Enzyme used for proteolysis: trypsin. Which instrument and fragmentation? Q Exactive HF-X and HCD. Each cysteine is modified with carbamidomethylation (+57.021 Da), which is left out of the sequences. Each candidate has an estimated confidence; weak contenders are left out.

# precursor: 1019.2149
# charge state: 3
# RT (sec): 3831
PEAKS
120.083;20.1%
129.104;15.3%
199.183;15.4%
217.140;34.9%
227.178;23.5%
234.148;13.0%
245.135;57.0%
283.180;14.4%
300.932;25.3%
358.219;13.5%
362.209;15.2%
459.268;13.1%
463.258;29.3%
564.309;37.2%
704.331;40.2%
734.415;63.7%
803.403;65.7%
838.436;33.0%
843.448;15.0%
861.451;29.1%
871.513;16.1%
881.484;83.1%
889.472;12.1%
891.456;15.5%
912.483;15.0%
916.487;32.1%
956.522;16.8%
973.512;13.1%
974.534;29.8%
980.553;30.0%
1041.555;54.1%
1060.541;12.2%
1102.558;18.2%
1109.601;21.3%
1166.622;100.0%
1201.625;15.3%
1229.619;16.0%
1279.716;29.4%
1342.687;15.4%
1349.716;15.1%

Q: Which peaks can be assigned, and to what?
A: [(234.15, "y2"), (362.21, "y3"), (463.26, "y4"), (564.31, "y5"), (734.42, "y7"), (881.48, "y8"), (980.55, "y9"), (1109.60, "y10"), (1166.62, "y11"), (1279.72, "y12"), (1041.56, "y19²⁺"), (1349.72, "y25²⁺"), (245.14, "b2"), (358.22, "b3"), (459.27, "b4"), (861.45, "b8"), (974.53, "b9"), (129.10, "y1-H2O"), (891.46, "y16-H2O²⁺"), (843.45, "b8-H2O"), (956.52, "b9-H2O"), (217.14, "a2"), (199.18, "LI-CO internal"), (227.18, "LI internal"), (283.18, "PGK internal"), (704.33, "PGKEYE internal"), (120.08, "Imm-F")]

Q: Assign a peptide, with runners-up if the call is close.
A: MLITTTEAIPGKEYEVIGEVFGLTTQSK
Conf.: almost certain, 99%
Not ruled out: none close

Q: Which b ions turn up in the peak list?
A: b2, b3, b4, b8 and b9.

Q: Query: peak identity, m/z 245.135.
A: The peak at m/z 245.135 belongs to b2, i.e. the first 2 residues (ML), charge 1+.